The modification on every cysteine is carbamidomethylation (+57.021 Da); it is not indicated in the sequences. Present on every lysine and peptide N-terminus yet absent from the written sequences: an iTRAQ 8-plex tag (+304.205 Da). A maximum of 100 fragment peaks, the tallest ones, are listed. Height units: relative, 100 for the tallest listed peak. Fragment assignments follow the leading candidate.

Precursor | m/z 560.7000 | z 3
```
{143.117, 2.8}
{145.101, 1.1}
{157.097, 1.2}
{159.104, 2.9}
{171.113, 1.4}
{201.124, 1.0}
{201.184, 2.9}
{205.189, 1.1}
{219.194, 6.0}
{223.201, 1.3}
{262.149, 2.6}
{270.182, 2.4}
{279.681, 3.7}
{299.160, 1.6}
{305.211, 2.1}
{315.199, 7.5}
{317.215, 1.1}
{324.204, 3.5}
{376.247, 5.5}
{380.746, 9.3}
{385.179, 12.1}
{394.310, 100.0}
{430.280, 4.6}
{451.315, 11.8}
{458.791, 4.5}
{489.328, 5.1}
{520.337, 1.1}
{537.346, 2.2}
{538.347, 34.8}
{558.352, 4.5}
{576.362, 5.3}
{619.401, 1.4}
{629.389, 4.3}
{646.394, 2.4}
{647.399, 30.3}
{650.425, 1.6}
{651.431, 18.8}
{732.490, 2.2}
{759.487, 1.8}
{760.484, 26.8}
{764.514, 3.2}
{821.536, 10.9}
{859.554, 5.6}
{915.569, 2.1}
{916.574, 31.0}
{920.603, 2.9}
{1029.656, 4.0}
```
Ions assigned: 143.117: internal GI-CO, 157.097: internal VG, 171.113: internal GI, 201.124: internal IS, 270.182: internal IVG, 305.211: intact tag, 317.215: y3-H2O++, 376.247: b1, 451.315: y1, 489.328: b2, 520.337: y2-H2O, 538.347: y2, 558.352: b3-H2O, 576.362: b3, 619.401: a4, 629.389: b4-H2O, 647.399: b4, 651.431: y3, 732.490: a5, 760.484: b5, 764.514: y4, 821.536: y5, 859.554: b6, 916.574: b7, 920.603: y6, 1029.656: b8
Best match: AISAIVGILSK
Confidence in the match: 0.99
Elemental formula: C63[13C]14H138N18[15N]2O20
Calculated mass: 1679.0807 Da
Precursor mass error: -1.5 ppm
Protein match: VWFA domain-containing protein (PTTT1_LOCUS25734, A0A8J9S693)
Residues: 49-59
Measured neutral mass: 1679.078 Da
Residues whose order the peaks leave open: none

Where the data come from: Taxon: Phaeodactylum tricornutum. Trypsin digestion, iTRAQ 8-plex labelling, fractionation, IMAC phosphopeptide enrichment for phospho runs, LC-MS/MS on LTQ Orbitrap Velos or Velos Pro. Sample conditions: material: cells. Cleaved with trypsin. The mass spectrometer used for acquisition was LTQ Orbitrap Velos.